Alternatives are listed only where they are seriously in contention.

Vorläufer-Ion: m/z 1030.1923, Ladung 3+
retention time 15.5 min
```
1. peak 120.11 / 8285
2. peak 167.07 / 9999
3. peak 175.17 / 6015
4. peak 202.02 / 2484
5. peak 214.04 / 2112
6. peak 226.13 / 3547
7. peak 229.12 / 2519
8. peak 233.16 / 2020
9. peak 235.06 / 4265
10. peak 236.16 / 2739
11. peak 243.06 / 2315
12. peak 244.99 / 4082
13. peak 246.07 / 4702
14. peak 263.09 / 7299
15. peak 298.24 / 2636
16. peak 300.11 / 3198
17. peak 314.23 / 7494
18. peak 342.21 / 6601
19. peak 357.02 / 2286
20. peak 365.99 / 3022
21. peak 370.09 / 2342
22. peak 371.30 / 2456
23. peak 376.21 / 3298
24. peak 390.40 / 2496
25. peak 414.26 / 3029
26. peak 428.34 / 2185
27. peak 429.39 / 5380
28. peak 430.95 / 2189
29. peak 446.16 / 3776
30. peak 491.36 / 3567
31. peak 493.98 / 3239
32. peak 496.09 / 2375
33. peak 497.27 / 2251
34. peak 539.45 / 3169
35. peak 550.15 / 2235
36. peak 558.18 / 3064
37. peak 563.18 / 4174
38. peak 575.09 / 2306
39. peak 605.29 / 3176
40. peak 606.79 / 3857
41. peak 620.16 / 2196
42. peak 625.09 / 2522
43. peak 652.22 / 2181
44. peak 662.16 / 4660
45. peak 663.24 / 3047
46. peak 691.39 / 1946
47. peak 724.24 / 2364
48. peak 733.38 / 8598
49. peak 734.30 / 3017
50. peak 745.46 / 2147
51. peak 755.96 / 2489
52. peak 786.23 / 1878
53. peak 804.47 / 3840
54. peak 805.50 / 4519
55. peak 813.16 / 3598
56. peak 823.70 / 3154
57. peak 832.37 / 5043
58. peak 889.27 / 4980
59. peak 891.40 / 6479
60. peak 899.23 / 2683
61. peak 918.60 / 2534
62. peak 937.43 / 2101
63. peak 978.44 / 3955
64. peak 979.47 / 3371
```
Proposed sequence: KLVSTFGVGLENVSNVSTMFSSAASESLAR
Confidence: probable, 90%
Modified residues: none
Molecular formula: C133H218N36O46S
Calculated mass: 3087.5547 Da
Precursor mass error: +0.1 ppm
Explained intensity: 30%
Cleavages seen: 11 of 29
What each peak is:
- y1, 175.17
- y2, 246.07
- y4, 446.16
- y5, 575.09
- y6, 662.16
- y8, 804.47
- y9, 891.40
- y10, 978.44
- b4, 428.34
- b8, 832.37
- b9, 889.27
- y2-NH3, 229.12
- a2, 214.04
- y7 or b7, 733.38
- immonium F, 120.11

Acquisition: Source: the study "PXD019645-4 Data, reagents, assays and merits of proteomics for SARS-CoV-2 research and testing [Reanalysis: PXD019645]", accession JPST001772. The protease used was trypsin. The data come from Orbitrap Fusion Lumos. MS2 resolution: low (0.5 m/z tolerance).